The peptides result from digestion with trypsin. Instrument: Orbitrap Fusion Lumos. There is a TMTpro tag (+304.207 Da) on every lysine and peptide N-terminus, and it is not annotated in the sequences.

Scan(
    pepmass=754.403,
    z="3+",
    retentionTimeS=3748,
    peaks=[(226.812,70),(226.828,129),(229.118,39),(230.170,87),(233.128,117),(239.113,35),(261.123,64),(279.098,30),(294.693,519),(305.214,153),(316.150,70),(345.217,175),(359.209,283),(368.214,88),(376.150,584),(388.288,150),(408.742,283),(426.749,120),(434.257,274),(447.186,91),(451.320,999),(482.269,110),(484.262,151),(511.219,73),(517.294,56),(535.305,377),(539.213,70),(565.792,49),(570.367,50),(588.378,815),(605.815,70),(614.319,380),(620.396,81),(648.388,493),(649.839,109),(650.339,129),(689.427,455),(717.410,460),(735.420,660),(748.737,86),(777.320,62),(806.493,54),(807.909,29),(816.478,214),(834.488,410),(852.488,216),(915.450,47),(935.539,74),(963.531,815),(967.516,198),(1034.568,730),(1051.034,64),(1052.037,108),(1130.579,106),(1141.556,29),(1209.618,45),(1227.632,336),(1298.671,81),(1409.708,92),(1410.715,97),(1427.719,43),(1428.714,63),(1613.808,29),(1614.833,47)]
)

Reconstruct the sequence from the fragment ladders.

For precursor m/z 754.403 and charge 3+: neutral mass 2260.187 Da.

y ions in order from the C-terminus, measured from water plus a proton (19.018):
y1 451.320: +432.302 = K(+304.21)
y2 588.378: +137.058 = H
y3 689.427: +101.049 = T
y4 852.488: +163.061 = Y
y5 967.516: +115.028 = D
y6 1130.579: +163.063 = Y
y7 1227.632: +97.053 = P
y8 1298.671: +71.039 = A
y9 1427.719: +129.048 = E
y(n) 1613.808: +186.089 = a gap that fits W, or S + V (order open)
Between the last y ion and the whole peptide (MH+): 647.39 = residues not identified by this step

From a start of one proton (1.007), the b ions read from the N-terminal end:
b1 434.257: +433.250 = E with the terminal +304.21
b2 535.305: +101.048 = T
b3 648.388: +113.083 = L/I
b4 735.420: +87.032 = S
b5 834.488: +99.068 = V
b6 963.531: +129.043 = E
b7 1034.568: +71.037 = A
b(n) 1409.708: +375.140 = residues not identified by this step

Match: ETISVEAPYDYTHK, calculated mass 2260.187 Da. Telling L from I takes more than these masses.

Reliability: high, 99%
Assigned peaks:
451.320,y1
963.531,b6
588.378,y2
1034.568,b7
735.420,b4
376.150,int(PYD)
294.693,y2++
648.388,b3
717.410,b4-H2O
689.427,y3
834.488,b5
614.319,y7++
535.305,b2
1227.632,y7
434.257,b1
852.488,y4
816.478,b5-H2O
967.516,y5
345.217,y3++
305.214,cleaved tag
484.262,y5++
650.339,y8++ isotope
426.749,y4++
233.128,int(PY-CO)
649.839,y8++
1130.579,y6
1410.715,b10 isotope
1409.708,b10
447.186,int(APYD)
620.396,a3
1298.671,y8
935.539,a6
316.150,int(SVE)
539.213,int(PYDY)
261.123,int(PY)
1428.714,y9 isotope
777.320,int(PYDYTH)
517.294,b2-H2O
806.493,a5
570.367,y2-H2O
565.792,y6++
1209.618,y7-H2O
1427.719,y9
229.118,int(VE)
239.113,int(TH)
279.098,int(YD)
1613.808,y11